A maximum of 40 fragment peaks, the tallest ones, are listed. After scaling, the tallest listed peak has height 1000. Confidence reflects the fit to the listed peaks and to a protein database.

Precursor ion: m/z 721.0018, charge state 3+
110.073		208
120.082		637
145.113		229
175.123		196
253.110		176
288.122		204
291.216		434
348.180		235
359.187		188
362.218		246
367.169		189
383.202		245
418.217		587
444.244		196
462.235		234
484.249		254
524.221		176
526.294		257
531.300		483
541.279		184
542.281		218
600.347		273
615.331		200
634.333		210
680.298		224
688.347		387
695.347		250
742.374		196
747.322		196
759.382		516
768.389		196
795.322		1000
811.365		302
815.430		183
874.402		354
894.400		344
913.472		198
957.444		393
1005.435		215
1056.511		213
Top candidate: (+144.10)-MAALC(+45.99)DVFVM(+15.99)DAFGTAHR
Match confidence: almost certain, 99%
Close rivals: none found
Intensity explained: 49%
Backbone bonds with an ion: 9 of 17
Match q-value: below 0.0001
Source protein: Phosphoglycerate kinase (pgk, B5ERJ0)
Position in protein: 135-152
Neutral mass: 2159.984 Da
Peak identities: 110.073 immonium H, 120.082 immonium F, 367.169 int(GTAH), 418.217 b3+, 531.300 b4+, 541.279 y5+, 680.298 b5+, 688.347 y6+, 759.382 y7+, 795.322 b6+, 874.402 y8+, 894.400 b7+, 957.444 y9-CH4SO+, 1056.511 y10-CH4SO+

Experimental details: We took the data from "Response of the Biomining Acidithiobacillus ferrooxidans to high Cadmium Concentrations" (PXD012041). The analysed material came from Acidithiobacillus ferrooxidans ATCC 53993. Sample conditions: strain: ATCC 53993; material: cells; itraq mix: control (114), adapted to 100 mM CdSO4 (115), 60 min shock in 75 mM CdSO4 (116). Protein digestion was performed with trypsin. The mass spectrometer used for acquisition was TripleTOF 5600.